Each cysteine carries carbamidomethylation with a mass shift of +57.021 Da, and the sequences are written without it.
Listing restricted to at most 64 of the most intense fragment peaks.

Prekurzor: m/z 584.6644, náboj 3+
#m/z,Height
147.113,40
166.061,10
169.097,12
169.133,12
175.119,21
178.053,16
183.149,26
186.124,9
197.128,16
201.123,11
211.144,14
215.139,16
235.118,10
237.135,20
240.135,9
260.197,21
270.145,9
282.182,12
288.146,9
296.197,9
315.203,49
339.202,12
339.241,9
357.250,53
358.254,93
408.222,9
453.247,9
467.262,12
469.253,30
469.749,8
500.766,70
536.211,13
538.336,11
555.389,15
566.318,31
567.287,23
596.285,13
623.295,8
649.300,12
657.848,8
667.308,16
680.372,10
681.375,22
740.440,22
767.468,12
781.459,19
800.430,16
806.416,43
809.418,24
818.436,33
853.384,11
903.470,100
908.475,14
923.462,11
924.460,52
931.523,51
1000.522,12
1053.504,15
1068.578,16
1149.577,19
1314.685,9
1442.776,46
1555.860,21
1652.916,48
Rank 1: VPIKDEEEEKPVVIK
Match confidence: very strong
Chemical formula: C79H134N18O26
Calculated monoisotopic mass: 1750.9717 Da
Mass error: -0.2 ppm
Share of listed intensity explained: 20%
Bond coverage: 7 of 14
Protein: Targeting protein for Xklp2 (Tpx2, A2APB8)
Protein positions: 497-511
Assignments: y1 at 147.11, a2 at 169.13, b2 at 197.13, b4-17^2 at 211.14, y2 at 260.20, y5 at 555.39, y11^2 at 657.85, y14-17^2 at 818.44, y11 at 1314.69, y12 at 1442.78, y13 at 1555.86, y14 at 1652.92

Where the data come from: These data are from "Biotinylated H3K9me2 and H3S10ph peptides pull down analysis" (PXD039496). Derived from Mus musculus. Cleavage enzyme: trypsin. The instrument in this experiment was Orbitrap Fusion Lumos. Fragments with a clear isotope pattern were recalculated as singly charged ions.